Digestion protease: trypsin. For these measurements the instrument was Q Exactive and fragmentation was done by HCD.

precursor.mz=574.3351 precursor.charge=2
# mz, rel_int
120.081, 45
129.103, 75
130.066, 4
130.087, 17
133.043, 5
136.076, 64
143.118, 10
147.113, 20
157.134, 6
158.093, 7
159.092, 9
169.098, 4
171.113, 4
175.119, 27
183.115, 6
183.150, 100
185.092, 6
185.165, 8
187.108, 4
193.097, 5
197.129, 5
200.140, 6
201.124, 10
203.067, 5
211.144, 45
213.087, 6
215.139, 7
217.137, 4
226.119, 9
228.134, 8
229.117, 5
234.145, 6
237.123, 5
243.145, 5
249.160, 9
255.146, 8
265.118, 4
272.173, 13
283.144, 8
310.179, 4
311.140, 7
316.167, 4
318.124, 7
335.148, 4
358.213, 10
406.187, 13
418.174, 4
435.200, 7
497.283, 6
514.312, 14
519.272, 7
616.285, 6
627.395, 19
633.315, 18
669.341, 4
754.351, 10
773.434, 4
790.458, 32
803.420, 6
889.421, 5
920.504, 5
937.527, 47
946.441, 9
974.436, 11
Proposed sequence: (+26)-ALFYINKPR
Match confidence: 85%
Mods: an acetaldehyde adduct on the N-terminus
Monoisotopic mass: 1146.6550 Da
Intensity explained: 56%
Fragment ions: imm(F) (120.081) | imm(Y) (136.076) | y1-NH3 (158.093) | y1 (175.119) | a2 (183.150) | int. IN-CO (200.140) | b2 (211.144) | int. IN (228.134) | int. NK (243.145) | y2-NH3 (255.146) | y2 (272.173) | int. FY-CO (283.144) | int. FY (311.140) | b3 (358.213) | y4-NH3 (497.283) | y4 (514.312) | y5 (627.395) | y6-NH3 (773.434) | y6 (790.458) | y7-NH3 (920.504) | y7 (937.527)